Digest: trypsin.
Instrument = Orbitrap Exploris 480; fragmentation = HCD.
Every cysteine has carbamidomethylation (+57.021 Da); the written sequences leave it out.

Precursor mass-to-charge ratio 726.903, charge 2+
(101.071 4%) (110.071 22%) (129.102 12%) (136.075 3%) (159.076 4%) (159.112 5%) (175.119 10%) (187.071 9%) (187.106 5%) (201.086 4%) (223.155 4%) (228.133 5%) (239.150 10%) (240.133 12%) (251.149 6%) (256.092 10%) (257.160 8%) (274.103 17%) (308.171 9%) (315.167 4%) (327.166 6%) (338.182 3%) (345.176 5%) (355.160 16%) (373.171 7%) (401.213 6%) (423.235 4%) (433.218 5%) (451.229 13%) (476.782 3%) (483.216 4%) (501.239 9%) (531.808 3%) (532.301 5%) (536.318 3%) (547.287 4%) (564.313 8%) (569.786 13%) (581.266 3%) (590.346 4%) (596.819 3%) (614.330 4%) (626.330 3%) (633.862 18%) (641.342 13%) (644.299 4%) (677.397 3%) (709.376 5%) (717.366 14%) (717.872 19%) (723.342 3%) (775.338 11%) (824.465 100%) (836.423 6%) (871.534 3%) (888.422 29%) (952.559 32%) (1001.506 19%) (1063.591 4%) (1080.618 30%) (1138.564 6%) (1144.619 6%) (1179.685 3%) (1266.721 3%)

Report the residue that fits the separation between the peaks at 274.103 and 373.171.
The gap equals 99.068 and corresponds to valine (V), which has a residue mass of 99.068.

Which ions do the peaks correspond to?
175.119  y1
338.182  y2
614.330  y4
824.465  y6
1080.618  y8
1179.685  y9
590.346  y9++
1266.721  y10
633.862  y10++
187.071  b2
274.103  b3
373.171  b4
315.167  b6++
1063.591  y8-NH3
532.301  y8-NH3++
256.092  b3-H2O
355.160  b4-H2O
483.216  b5-H2O
159.076  a2
345.176  a4
159.112  int. SV-CO
187.106  int. SV
228.133  int. VQ
257.160  int. QK
101.071  Q immonium
136.075  Y immonium

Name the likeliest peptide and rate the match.
GESVQKPLLYYR
ID confidence: 90%